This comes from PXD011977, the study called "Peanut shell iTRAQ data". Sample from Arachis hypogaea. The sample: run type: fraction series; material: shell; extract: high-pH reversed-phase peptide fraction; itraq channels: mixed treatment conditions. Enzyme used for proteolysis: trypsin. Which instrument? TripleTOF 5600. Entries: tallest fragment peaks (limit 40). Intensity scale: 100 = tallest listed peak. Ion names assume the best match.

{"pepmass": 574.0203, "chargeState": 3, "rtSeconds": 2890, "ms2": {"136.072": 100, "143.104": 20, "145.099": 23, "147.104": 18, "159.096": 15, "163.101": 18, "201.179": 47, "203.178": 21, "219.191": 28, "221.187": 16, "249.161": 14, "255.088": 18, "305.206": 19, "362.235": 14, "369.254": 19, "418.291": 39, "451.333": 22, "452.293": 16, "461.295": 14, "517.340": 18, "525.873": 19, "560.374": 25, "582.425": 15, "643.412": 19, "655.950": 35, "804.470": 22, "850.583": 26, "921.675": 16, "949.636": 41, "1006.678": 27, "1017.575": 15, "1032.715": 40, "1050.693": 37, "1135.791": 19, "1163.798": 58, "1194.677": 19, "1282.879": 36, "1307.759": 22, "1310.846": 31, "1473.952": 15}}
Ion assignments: 136.072 imm(Y) | 1163.798 b5 | 949.636 b3 | 1050.693 b4 | 1310.846 b6 | 850.583 b2 | 1135.791 a5 | 305.206 intact tag | 369.254 b1 2+ | 517.340 b4-NH3 2+
Candidate: [+304.2054]-K[+304.2054]IVTLFYLD
Chance of being right: 0.99
Not ruled out: none found
Formula: C69[13C]14H134N16[15N]2O20; Calculated mass: 1719.0432 Da; Precursor mass error: -2.4 ppm; Share of listed intensity explained: 36%; Bond coverage: 6 of 8; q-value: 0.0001